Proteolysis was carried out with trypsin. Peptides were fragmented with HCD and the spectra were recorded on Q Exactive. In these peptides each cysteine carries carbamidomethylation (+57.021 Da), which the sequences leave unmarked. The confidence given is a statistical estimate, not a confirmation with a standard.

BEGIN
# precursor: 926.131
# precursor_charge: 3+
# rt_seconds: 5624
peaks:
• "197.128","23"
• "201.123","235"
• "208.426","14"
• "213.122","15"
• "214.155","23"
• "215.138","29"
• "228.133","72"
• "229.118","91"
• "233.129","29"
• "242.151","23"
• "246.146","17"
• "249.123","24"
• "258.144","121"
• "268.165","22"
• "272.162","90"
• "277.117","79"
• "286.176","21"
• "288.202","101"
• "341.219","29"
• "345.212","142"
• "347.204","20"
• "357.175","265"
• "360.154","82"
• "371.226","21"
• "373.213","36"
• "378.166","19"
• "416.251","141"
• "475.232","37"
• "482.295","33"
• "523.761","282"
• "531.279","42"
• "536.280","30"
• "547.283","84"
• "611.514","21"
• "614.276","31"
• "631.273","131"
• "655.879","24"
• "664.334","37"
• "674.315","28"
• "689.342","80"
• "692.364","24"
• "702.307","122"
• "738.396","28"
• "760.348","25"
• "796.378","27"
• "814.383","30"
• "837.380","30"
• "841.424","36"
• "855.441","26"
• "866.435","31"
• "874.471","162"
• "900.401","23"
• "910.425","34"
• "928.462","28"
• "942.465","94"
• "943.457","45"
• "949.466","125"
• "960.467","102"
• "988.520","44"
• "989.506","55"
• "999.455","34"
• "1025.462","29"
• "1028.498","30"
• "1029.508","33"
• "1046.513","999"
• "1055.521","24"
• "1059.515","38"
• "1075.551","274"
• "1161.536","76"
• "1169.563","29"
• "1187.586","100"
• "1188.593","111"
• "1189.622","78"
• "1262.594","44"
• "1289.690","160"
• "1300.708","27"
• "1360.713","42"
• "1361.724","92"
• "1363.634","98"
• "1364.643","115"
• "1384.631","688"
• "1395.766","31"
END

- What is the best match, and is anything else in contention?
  {"SLATSGDSLGAVQLLTTDPPYSADAPTK": "99%"}

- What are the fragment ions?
  y10 at 1046.51, y10²⁺ at 523.76, b2 at 201.12, y3 at 345.21, y4 at 416.25, internal PPYSAD at 631.27, y9 at 949.47, internal SLG at 258.14, y13 M+1 at 1364.64, b13 M+1 at 1188.59, b11 at 960.47, b13 at 1187.59, y13 at 1363.63, b11-H2O at 942.47, b3 at 272.16, y7 at 689.34, y11 at 1161.54, internal VQ at 228.13, y12 at 1262.59, y5 at 531.28, b12 at 1059.52, y9²⁺ at 475.23, b4 at 373.21, y10-NH3 at 1029.51, b7-H2O at 614.28, b15-H2O at 1395.77, y10-H2O at 1028.50, b9-H2O at 814.38, internal LT at 215.14, internal VQL at 341.22, b13-H2O at 1169.56, internal QL-CO at 214.16, internal LT-H2O at 197.13, internal QL at 242.15, internal LAT-H2O at 268.17, internal LAT at 286.18

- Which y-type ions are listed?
  y3, y4, y5, y7, y9, y10, y11, y12 and y13.

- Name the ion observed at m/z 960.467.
  Identity of m/z 960.467: b11 - the first 11 residues (SLATSGDSLGA), charge 1+.

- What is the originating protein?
  Actin-related protein 2/3 complex subunit 5 (ARC15, P40518), residues 47 to 74.

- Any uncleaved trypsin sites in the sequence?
  No.